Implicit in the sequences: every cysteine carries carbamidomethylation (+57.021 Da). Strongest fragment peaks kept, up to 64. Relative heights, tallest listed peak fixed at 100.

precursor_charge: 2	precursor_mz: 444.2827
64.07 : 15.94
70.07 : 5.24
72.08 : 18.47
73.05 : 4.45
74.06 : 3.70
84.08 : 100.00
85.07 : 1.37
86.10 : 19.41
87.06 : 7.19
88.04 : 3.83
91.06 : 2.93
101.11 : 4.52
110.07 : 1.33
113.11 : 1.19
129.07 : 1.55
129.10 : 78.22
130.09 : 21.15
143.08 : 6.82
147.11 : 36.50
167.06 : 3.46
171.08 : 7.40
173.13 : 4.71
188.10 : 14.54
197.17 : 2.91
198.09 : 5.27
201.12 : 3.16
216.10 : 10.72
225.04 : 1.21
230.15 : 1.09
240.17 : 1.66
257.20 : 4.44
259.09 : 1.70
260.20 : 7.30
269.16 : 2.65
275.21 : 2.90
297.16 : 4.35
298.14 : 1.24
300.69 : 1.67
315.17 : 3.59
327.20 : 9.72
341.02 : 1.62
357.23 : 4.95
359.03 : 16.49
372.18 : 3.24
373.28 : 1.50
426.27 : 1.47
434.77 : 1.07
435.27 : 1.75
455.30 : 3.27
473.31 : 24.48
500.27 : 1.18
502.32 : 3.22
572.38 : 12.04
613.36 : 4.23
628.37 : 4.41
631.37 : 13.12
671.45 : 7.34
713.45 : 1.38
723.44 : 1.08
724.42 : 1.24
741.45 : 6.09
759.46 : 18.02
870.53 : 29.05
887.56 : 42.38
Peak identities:
imm K-17 84.08
imm L/I 86.10
a1 101.11
y1-18 129.10
y1-17 130.09
y1 147.11
b2-17 240.17
b2 257.20
y2 260.20
int EEL 372.18
y3 373.28
int KEEL 500.27
y4 502.32
y5-18 613.36
b5 628.37
y5 631.37
b6-18 723.44
b6-17 724.42
b6 741.45
y6 759.46
parent 887.56
Peptide call: KKEELLK
Conf.: outside chance
Competing matches: KKEEILK - outside chance; KKEEIIK - outside chance
These differ only by I and L, which have the same mass.
Measured neutral mass: 886.551 Da

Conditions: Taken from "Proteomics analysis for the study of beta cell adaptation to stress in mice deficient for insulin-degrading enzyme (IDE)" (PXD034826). Taxon: Mus musculus. Sample details: strain: NOD; material: pancreatic islets. enzyme=trypsin. MS used: timsTOF. Charge deconvolution was applied to those fragments whose charge was readable.